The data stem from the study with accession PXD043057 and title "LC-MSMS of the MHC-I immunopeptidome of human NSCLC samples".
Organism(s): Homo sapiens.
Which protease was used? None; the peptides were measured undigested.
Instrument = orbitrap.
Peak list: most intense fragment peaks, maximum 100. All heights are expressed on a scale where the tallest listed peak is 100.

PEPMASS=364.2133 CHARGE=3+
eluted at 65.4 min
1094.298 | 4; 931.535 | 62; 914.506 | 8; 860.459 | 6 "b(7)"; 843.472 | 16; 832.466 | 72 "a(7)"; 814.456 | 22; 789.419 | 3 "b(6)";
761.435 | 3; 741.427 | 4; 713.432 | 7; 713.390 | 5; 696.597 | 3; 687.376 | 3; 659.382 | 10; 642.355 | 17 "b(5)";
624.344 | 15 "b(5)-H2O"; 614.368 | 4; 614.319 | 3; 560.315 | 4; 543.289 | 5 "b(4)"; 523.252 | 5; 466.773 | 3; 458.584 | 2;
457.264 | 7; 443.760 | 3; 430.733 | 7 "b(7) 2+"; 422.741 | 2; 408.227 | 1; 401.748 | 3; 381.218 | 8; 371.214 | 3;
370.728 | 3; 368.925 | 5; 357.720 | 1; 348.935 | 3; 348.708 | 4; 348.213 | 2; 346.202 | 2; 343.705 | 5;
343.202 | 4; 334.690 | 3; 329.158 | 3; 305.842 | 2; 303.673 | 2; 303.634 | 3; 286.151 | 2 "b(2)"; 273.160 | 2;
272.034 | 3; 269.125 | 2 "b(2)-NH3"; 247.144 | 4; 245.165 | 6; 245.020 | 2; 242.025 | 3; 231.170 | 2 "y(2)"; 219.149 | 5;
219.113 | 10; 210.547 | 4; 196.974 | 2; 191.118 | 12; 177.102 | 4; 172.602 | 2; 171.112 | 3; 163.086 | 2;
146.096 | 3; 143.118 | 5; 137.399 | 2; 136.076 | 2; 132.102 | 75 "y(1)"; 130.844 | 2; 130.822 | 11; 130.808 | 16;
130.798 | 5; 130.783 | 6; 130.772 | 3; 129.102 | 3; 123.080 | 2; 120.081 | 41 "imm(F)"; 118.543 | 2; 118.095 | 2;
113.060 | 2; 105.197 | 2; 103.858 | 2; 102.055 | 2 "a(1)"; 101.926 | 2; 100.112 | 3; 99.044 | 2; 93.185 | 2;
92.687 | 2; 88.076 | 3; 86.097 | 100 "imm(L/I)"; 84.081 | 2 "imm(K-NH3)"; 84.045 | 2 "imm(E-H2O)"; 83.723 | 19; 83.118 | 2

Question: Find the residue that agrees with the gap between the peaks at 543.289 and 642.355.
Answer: Delta = 99.066; match: valine (V) (residue mass 99.068).

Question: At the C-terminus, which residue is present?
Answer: L/I, that is, leucine or isoleucine.

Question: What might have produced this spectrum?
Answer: EREKVFAVL - 99%

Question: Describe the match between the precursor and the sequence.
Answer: A theoretical m/z of 364.2134 puts the error at -0.2 ppm.

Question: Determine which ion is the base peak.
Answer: The ion imm(L/I) gives the peak at m/z 86.097; it corresponds to the immonium ion of leucine or isoleucine.

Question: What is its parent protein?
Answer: Thyroid receptor-interacting protein 11 (TRIP11, Q15643), residues 1097 to 1105.

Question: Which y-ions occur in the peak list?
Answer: y1 and y2.